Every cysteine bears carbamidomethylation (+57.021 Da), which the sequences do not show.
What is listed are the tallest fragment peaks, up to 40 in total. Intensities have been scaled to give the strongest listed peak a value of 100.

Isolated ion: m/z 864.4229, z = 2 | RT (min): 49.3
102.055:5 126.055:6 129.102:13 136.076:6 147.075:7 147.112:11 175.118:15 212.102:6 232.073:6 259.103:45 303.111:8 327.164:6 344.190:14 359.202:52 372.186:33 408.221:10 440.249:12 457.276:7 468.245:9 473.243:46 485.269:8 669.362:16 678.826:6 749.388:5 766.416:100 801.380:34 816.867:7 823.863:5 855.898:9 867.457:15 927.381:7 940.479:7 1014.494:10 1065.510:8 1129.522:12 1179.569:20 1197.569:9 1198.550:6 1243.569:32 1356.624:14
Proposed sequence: SGNLLNDM(ox)TPPVNPSR (almost certain, 99%)
Mass error: +0.2 ppm
Intensity explained: 73%
Backbone bonds with an ion: 11 of 15
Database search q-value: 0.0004
Observed mass: 1726.831 Da
Order not fixed by the main ion series: S1-N3, P11-V12, P14-S15
Identified fragments: 175.12 [y1] | 212.10 [internal-NP] | 259.10 [b3] | 344.19 [a4] | 359.20 [y3] | 372.19 [b4] | 408.22 [internal-PPVN] | 457.28 [a5] | 468.25 [b5-17] | 473.24 [y4] | 485.27 [b5] | 669.36 [y6] | 678.83 [y12(2+)] | 749.39 [y7-17] | 766.42 [y7] | 855.90 [precursor-17(2+)] | 867.46 [y8] | 1014.49 [y9] | 1129.52 [y10] | 1179.57 [y11-64] | 1243.57 [y11]

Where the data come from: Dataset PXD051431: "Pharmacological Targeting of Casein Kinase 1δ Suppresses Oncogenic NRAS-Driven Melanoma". Species: Homo sapiens. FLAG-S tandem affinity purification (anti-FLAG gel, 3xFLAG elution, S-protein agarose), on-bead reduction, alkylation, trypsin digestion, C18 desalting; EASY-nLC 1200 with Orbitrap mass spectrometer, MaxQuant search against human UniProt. Sample conditions: material: cells; treatment: bait: FLAG-S-USP46; extract: tandem affinity purification (anti-FLAG then S-protein). Digestion of the proteins employed trypsin. These are HCD spectra acquired on Q Exactive.